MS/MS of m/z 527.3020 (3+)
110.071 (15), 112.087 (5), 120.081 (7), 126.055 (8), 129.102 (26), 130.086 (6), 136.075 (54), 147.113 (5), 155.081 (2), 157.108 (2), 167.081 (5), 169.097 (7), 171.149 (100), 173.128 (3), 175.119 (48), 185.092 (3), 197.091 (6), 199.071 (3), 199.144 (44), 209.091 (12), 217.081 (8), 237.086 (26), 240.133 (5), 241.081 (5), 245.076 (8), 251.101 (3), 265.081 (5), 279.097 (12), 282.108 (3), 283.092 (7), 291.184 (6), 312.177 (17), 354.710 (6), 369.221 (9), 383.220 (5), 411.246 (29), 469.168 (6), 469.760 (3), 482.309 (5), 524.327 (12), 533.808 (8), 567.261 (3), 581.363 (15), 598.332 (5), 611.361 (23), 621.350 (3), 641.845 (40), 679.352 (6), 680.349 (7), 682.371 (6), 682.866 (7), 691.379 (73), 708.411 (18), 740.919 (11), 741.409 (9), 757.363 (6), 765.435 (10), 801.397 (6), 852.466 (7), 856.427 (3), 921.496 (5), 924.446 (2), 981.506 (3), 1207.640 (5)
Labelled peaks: 110.071: immonium H | 112.087: immonium R-17 | 157.108: y1-18 | 171.149: a2 | 175.119: y1 | 199.071: internal SE-18 | 199.144: b2 | 217.081: internal SE | 245.076: internal ED | 291.184: y4^2 | 469.760: y7^2 | 533.808: y8^2 | 581.363: y4 | 598.332: y9^2 | 641.845: y10^2 | 682.371: y11-18^2 | 682.866: y11-17^2 | 691.379: y11^2 | 740.919: y12^2 | 921.496: y7-17
Proposed peptides:
1. VVVSEKLEDLHRR (99%)
Modified residues: none | Chemical formula: C68H118N22O21 | Explained intensity: 50% | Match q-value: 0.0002

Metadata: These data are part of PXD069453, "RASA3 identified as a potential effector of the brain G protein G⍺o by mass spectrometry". Sample source (organism): Mus musculus. Proteolytic enzyme: trypsin. What were the spectra measured on? Q Exactive Plus.